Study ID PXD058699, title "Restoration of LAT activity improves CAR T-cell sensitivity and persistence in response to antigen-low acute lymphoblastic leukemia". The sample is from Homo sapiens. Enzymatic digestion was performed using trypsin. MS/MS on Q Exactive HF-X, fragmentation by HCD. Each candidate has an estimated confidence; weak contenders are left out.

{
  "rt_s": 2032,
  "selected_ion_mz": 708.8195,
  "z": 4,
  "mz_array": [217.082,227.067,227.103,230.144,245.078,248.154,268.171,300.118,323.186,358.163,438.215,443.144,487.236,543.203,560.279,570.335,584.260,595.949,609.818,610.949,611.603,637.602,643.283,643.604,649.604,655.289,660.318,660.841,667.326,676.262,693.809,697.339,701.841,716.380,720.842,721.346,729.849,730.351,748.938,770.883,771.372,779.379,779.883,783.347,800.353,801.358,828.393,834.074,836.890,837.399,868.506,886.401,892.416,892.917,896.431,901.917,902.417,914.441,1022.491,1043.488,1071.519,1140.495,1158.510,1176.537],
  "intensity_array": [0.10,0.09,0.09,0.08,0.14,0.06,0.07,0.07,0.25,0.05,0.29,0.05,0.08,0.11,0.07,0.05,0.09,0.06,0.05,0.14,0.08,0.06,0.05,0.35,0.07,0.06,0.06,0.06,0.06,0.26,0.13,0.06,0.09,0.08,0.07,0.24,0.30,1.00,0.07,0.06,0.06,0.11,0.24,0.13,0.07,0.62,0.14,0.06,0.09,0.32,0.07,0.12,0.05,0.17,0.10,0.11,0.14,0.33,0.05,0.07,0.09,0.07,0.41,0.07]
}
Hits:
* ESEDK[Label:2H(4)]PEIEDVGS[Phospho]DEEEEK[Label:2H(4)]K[Label:2H(4)]DGDK[Label:2H(4)] - 99%
Theoretical neutral mass: 2831.2449 Da
Share of listed intensity explained: 56%
Bonds covered: 8 of 23
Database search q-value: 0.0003
Protein match: Heat shock protein HSP 90-alpha (HSP90AA1, P07900)
Residues: 251-274
Neutral mass: 2831.249 Da
Residues whose order the peaks leave open: E1-S2, E3-E9, V11-S13, E15-K19, G22-K24
Explained peaks: {"b2+": 217.082, "internal ED-H2O": 227.067, "internal PE": 227.103, "internal ED": 245.078, "y2-H2O+": 248.154, "y3+": 323.186, "internal IED": 358.163, "y4+": 438.215, "b4-H2O+": 443.144, "y5+": 570.335, "internal PEIED": 584.260, "y10++": 609.818, "y11++": 667.326, "y12-H3PO4++": 701.841, "y13-H3PO4++": 730.351, "y14-H3PO4++": 779.883, "b7-H2O+": 801.358, "y15-H3PO4++": 837.399, "y15++": 886.401, "y16-H3PO4++": 901.917, "y16-H3PO4++ isotope": 902.417, "b8-H2O+": 914.441, "b9-H2O+": 1043.488, "y19-H3PO4++": 1071.519, "b10-H2O+": 1158.510, "b10+": 1176.537}